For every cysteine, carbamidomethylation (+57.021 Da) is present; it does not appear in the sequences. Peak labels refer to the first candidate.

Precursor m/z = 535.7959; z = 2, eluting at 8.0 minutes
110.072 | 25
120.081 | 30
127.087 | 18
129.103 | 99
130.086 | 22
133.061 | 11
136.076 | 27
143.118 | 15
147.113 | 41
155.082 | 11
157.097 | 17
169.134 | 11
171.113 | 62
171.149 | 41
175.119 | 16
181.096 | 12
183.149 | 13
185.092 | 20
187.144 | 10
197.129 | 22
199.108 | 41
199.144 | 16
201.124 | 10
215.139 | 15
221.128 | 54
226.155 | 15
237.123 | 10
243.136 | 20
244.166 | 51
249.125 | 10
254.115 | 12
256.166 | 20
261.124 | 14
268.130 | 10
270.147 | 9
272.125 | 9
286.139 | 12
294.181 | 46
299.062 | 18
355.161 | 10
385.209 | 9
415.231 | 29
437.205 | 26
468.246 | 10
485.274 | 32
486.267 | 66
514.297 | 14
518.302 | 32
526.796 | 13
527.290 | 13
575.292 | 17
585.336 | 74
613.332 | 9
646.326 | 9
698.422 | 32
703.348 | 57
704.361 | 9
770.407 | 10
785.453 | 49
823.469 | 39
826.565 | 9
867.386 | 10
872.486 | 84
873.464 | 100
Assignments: y1 (147.11); y2 (244.17); y4 (415.23); y5 (486.27); y7 (698.42); y8 (785.45); y9 (872.49); y10(2+) (485.27); b2 (199.11); b3 (286.14); y1-H2O (129.10); y1-NH3 (130.09); y2-H2O (226.16); b2-H2O (181.10); b3-H2O (268.13); b4-H2O (355.16); b5-H2O (468.25); a2 (171.11); p-H2O(2+) (526.80); PSS-H2O internal (254.12); PSS internal (272.13); PSSL internal (385.21)
Putative IDs:
  TPSSLVAGNPK	0.99
PTMs: none | Calculated monoisotopic mass: 1069.5768 Da | Error: +0.4 ppm | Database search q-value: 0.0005 | From protein: Fimbrin (SAC6, P32599) | Species: Saccharomyces cerevisiae | Precursor neutral mass: 1069.577 Da | Cleavage: one end was not made by the enzyme

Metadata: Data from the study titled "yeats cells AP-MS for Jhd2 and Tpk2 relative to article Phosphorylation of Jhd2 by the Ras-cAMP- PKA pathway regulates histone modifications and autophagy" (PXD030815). Sample from Saccharomyces cerevisiae. Yeast grown in YPD to OD600 1.0; bead-beater lysis; anti-FLAG or IgG bead pull-down of tagged bait; on-bead reduction, alkylation, trypsin digestion; C18 desalting; nanoLC (PepMap C18, 70 min gradient) on Q Exactive HF, DDA; Proteome Discoverer search with phosphosites. enzyme=trypsin. How were the spectra acquired? On Q Exactive HF, using HCD.